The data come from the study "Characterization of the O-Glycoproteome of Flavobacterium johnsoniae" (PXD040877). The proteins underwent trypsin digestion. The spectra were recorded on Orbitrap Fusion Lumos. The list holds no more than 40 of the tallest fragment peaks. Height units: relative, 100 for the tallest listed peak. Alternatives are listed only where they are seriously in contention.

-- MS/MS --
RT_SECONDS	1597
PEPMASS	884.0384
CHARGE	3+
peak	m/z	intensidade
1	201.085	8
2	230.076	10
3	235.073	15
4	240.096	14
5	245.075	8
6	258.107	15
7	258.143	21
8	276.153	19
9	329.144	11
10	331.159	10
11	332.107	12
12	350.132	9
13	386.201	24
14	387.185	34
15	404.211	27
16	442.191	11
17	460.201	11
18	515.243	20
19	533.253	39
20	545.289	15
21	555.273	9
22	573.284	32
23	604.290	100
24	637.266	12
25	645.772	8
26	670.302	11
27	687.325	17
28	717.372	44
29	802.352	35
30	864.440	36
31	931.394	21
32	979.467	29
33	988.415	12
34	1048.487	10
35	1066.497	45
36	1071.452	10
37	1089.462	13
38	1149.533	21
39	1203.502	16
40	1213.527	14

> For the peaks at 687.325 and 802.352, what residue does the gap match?
They sit 115.027 apart, and that matches aspartate (D) (residue mass 115.027).

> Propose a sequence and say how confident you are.
KSDEINDEGTNSM(+15.99)M(+15.99)SDFIAEQEK
Match confidence: high, 99%

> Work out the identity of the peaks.
y(2) +EK 276.153, y(3) +Q 404.211, y(4) +E 533.253, y(5) +A 604.290, y(6) +I 717.372, y(7) +F 864.440, y(8) +D 979.467, y(9) +S 1066.497, y(10) +M(+15.99) 1213.527, b(3) +KSD 331.159, b(4) +E 460.201, b(5) +I 573.284, b(6) +N 687.325, b(7) +D 802.352, b(8) +E 931.394, b(9) +G 988.415, b(10) +T 1089.462, b(11) +N 1203.502, b(12)(2+) +S 645.772, y(2)-H2O 258.143, y(3)-H2O 386.201, y(3)-NH3 387.185, y(4)-H2O 515.243, y(9)-H2O 1048.487, y(10)-CH4SO 1149.533, b(4)-H2O 442.191, b(5)-H2O 555.273, b(6)-NH3 670.302, b(10)-H2O 1071.452, a(5) 545.289, internal AE 201.085, internal ND 230.076, internal SM(+15.99) 235.073, internal EQ-H2O 240.096, internal DE 245.075, internal EQ 258.107, internal AEQ 329.144, internal SDE 332.107, internal SDF 350.132

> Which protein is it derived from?
Ferritin, Dps family protein (Fjoh_4766, A5FAK1), residues 124 to 146.

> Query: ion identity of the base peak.
The m/z 604.290 peak is y(5), meaning the last 5 residues (AEQEK), charge 1+.

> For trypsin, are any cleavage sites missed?
missed=1; after K1.

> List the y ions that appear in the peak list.
y2, y3, y4, y5, y6, y7, y8, y9 and y10.